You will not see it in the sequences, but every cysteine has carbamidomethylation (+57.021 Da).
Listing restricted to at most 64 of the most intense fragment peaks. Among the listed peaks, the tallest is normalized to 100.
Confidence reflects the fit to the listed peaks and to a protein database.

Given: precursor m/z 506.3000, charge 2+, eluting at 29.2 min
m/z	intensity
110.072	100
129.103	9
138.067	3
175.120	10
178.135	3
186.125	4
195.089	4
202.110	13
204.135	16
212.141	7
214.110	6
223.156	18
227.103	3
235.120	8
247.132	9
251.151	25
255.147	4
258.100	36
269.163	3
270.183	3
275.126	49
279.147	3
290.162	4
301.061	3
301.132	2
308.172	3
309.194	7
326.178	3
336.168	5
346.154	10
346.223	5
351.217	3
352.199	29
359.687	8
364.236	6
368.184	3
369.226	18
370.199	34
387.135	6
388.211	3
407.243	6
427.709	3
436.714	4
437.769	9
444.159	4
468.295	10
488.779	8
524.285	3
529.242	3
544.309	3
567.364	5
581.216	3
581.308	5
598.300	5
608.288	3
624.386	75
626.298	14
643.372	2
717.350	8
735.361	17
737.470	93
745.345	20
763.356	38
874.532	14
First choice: HHLGVVPPR, 0.99
Modifications: none | Formula: C46H74N16O10 | Theoretical neutral mass: 1010.5774 Da | Precursor mass error: +8.0 ppm | Cleavages seen: 7 of 8 | Residues the ladder does not order: none
Matched peaks: [(110.072, "imm(H)"), (737.470, "y7"), (624.386, "y6"), (275.126, "b2"), (370.199, "b3-H2O"), (352.199, "y3-NH3"), (251.151, "int(HL)"), (369.226, "y3"), (223.156, "int(HL-CO)"), (874.532, "y8"), (468.295, "y4"), (175.120, "y1"), (437.769, "y8++"), (247.132, "a2"), (407.243, "int(HLGV)"), (567.364, "y5"), (255.147, "y2-NH3"), (308.172, "int(HLG)"), (351.217, "y3-H2O"), (270.183, "int(LGV)"), (388.211, "b3"), (643.372, "b6")]

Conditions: Sample: Homo sapiens. Fragmentation type: HCD.